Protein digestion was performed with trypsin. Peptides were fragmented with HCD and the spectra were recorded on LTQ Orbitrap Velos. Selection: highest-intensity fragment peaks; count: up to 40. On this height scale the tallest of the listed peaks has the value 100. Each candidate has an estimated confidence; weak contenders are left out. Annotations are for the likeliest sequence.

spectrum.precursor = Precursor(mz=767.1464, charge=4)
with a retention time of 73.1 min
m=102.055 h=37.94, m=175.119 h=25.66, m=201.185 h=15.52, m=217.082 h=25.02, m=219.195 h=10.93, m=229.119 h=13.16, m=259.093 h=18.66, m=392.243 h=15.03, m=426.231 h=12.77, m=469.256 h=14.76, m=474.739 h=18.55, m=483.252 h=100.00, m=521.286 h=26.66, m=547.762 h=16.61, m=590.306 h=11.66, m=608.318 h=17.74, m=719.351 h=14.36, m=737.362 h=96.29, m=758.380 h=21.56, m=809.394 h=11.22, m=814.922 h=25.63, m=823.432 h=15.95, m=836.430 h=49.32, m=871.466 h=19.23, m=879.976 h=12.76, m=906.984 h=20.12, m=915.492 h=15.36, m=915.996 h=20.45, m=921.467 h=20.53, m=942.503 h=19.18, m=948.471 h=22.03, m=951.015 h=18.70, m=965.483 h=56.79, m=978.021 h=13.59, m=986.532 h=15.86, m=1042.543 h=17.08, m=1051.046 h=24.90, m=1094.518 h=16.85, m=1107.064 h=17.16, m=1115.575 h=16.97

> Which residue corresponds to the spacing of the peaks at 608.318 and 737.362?
Here the gap is 129.044, a match for glutamate (E) with its residue mass of 129.043.

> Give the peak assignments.
175.119 = y(1), 469.256 = y(3), 426.231 = y(6) 2+, 483.252 = y(7) 2+, 823.432 = y(13) 2+, 879.976 = y(14) 2+, 915.492 = y(15) 2+, 951.015 = y(16) 2+, 986.532 = y(17) 2+, 1115.575 = y(19) 2+, 392.243 = b(1), 521.286 = b(2), 608.318 = b(3), 737.362 = b(4), 836.430 = b(5), 965.483 = b(6), 1094.518 = b(7), 1051.046 = b(17) 2+, 948.471 = y(7)-NH3, 474.739 = y(7)-NH3 2+, 758.380 = y(12)-NH3 2+, 814.922 = y(13)-NH3 2+, 871.466 = y(14)-NH3 2+, 906.984 = y(15)-NH3 2+, 942.503 = y(16)-NH3 2+, 978.021 = y(17)-NH3 2+, 1107.064 = y(19)-NH3 2+, 590.306 = b(3)-H2O, 719.351 = b(4)-H2O, 217.082 = int(ES), 229.119 = int(EV), 259.093 = int(EE), 102.055 = immonium E, 915.996 = y(15) 2+ isotope

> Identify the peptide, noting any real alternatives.
(itraq8)-SESEVEEAAAIIAQRPDNPREFFR, 99%